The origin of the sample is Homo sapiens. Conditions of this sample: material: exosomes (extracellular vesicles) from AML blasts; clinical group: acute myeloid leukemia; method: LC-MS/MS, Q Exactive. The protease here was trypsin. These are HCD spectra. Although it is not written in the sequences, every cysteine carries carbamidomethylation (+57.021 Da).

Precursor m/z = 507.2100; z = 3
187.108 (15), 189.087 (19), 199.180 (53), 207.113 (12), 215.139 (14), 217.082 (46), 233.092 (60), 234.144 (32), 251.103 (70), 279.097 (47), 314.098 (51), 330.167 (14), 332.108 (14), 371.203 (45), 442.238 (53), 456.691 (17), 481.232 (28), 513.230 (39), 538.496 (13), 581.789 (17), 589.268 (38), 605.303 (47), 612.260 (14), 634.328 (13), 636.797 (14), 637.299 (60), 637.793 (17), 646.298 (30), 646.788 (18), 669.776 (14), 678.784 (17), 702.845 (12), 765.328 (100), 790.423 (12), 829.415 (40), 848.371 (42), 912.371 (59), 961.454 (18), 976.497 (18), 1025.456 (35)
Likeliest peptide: YDSELM(ox)CYAHSK
Match probability: 99%
Mods: oxidation on M6
Chemical formula: C64H94N16O23S2
Monoisotopic mass: 1518.6119 Da
Intensity explained: 64%
Cleavages seen: 9 of 11
Protein match: Di-N-acetylchitobiase (CTBS, Q01459)
Residues whose order the peaks leave open: S3-E4, S11-K12
Peak assignments:
int. SE-CO	189.087
int. SE	217.082
y2	234.144
a2	251.103
b2	279.097
int. DSE-H2O	314.098
int. SEL	330.167
int. DSE	332.108
y3	371.203
y4	442.238
y7^2	456.691
y8-CH4SO^2	481.232
y8^2	513.230
y5	605.303
y10-H2O^2	612.260
y11-H2O^2	669.776
y11^2	678.784
y6	765.328
y7-CH4SO	848.371
y7	912.371
y8-CH4SO	961.454
y8	1025.456